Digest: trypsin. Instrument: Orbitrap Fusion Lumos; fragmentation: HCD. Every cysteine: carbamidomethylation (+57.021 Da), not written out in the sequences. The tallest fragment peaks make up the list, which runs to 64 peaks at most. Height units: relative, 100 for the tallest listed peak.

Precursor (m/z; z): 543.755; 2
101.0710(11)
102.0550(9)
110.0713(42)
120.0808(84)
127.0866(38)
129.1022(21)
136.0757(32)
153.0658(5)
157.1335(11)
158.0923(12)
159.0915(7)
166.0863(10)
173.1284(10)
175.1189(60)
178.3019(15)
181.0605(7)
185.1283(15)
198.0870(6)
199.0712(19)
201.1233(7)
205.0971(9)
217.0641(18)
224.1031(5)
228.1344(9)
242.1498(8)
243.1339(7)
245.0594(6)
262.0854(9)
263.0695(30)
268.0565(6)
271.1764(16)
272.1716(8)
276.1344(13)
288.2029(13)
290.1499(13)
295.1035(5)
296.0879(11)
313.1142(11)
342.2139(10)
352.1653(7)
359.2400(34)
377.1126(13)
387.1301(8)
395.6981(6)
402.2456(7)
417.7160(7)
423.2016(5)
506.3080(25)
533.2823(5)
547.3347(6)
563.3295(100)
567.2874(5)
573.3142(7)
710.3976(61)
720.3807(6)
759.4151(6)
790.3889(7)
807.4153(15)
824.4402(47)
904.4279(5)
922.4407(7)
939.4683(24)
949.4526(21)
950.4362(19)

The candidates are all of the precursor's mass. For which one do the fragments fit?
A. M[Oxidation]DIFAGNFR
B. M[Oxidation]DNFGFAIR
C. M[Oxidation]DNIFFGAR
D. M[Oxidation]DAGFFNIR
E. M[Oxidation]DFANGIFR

B (M[Oxidation]DNFGFAIR).

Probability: 0.99
Explained peaks:
175.12 y1
288.20 y2
359.24 y3
506.31 y4
563.33 y5
710.40 y6
824.44 y7
939.47 y8
263.07 b2
377.11 b3
158.09 y1-NH3
271.18 y2-NH3
342.21 y3-NH3
807.42 y7-NH3
922.44 y8-NH3
199.07 b2-CH4SO
245.06 b2-H2O
313.11 b3-CH4SO
157.13 AI-CO internal
185.13 AI internal
205.10 FG internal
276.13 GFA internal
352.17 FGF internal
423.20 FGFA internal
120.08 imm(F)